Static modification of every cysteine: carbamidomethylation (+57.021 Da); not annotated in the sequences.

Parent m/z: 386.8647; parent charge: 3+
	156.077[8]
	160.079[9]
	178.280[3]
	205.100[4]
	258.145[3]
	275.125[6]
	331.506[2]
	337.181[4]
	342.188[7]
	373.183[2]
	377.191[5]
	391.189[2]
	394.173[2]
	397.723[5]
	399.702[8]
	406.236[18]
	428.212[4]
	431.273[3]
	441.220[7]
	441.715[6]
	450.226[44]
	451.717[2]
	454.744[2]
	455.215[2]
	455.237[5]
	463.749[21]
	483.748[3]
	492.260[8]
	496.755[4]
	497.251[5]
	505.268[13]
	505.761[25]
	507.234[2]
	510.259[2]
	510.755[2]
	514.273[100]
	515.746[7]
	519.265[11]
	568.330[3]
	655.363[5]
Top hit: MTDRSHRQK, 99%
Formula: C45H79N19O15S | Calculated monoisotopic mass: 1157.5724 Da | Precursor error: -0.1 ppm | Bonds covered: 6 of 8 | Order not shown by the fragments: R7-K9
Annotation:
ion	m/z
y8^2+	514.27
y8-NH3^2+	505.76
y7^2+	463.75
y6^2+	406.24
y8-H2O^2+	505.27
y5	655.36
y6-NH3^2+	397.72
y7-NH3^2+	455.24
a2	205.10
y3	431.27
y2-NH3	258.15
y4	568.33
internal TDR	373.18
y7-H2O^2+	454.74

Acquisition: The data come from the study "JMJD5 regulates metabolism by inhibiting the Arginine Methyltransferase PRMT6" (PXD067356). The study covers Homo sapiens and Mus musculus. Conditions of this sample: genotype: JMJD5 wild type. Digestion of the proteins employed trypsin. The spectra come from Orbitrap Fusion Lumos, and fragmentation was by HCD.